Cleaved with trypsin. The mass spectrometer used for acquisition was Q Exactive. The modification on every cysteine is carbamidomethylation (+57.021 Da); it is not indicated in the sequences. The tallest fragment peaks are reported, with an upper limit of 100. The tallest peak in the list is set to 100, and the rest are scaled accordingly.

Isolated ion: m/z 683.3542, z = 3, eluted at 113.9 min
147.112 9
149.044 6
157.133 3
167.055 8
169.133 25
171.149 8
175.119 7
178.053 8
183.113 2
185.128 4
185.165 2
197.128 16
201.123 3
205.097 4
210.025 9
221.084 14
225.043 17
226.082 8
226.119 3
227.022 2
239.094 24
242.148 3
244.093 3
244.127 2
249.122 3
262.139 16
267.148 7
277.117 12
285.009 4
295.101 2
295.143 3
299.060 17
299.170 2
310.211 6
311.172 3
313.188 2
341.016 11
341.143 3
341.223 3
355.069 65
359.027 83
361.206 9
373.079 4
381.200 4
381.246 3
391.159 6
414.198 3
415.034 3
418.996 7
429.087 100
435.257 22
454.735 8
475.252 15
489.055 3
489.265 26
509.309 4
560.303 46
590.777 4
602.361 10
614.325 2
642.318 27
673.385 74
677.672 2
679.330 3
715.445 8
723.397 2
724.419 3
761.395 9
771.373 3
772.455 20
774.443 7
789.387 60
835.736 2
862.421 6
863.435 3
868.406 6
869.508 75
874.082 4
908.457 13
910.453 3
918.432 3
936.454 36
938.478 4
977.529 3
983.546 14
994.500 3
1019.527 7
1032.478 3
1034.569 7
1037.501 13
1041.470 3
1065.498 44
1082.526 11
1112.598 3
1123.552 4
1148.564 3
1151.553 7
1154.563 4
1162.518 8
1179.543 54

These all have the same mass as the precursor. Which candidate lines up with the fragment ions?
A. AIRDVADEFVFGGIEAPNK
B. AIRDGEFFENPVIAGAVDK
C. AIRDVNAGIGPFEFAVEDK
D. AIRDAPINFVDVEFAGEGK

The answer is B. The matched b and y ions number 2 for A, 17 for B, 3 for C and 3 for D.

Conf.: firm
Peak labels: 147.112 is y1+, 157.133 is a2+, 169.133 is internal PV-CO, 185.128 is b2+, 197.128 is internal PV, 226.082 is internal EN-H2O, 242.148 is internal IAG, 244.093 is internal EN, 244.127 is y2-H2O+, 249.122 is internal EF-CO, 262.139 is y2+, 267.148 is internal FF-CO, 277.117 is internal EF, 295.143 is internal FF, 299.170 is internal AGAV, 310.211 is internal PVI, 311.172 is internal NPV, 313.188 is internal IAGA, 341.143 is internal ENP, 361.206 is y3+, 381.246 is internal PVIA, 391.159 is internal FEN, 435.257 is y9++, 489.265 is y5+, 509.309 is internal PVIAGA, 560.303 is y6+, 614.325 is a6+, 642.318 is b6+, 673.385 is y7+, 677.672 is precursor-NH3+++, 679.330 is b12-H2O++, 761.395 is a7+, 771.373 is b7-H2O+, 772.455 is y8+, 789.387 is b7+, 869.508 is y9+, 908.457 is a8+, 936.454 is b8+, 983.546 is y10+, 1037.501 is a9+, 1065.498 is b9+, 1112.598 is y11+, 1162.518 is b10-NH3+, 1179.543 is b10+